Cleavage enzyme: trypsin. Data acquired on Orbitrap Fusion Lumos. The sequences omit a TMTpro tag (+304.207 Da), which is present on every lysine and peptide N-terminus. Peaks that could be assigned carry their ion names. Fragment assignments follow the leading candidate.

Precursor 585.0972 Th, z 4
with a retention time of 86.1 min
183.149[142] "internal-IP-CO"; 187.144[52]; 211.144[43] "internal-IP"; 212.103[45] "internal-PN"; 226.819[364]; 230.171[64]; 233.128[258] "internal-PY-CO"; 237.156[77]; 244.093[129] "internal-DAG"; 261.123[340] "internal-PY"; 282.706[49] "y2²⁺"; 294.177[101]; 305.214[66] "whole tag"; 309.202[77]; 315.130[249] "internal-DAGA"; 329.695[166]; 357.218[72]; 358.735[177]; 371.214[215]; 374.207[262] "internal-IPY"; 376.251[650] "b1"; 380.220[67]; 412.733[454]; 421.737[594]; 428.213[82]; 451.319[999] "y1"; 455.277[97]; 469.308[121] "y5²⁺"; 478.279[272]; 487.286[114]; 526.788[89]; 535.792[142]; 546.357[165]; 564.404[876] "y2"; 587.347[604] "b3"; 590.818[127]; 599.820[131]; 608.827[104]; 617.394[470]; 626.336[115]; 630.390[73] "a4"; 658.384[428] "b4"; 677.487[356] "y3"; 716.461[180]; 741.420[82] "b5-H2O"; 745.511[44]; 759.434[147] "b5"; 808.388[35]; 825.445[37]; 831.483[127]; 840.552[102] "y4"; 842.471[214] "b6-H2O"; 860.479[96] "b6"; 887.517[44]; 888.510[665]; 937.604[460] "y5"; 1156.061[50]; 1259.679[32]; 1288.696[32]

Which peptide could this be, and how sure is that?
APNATTIDAGAIPYLLK (confidence 0.99)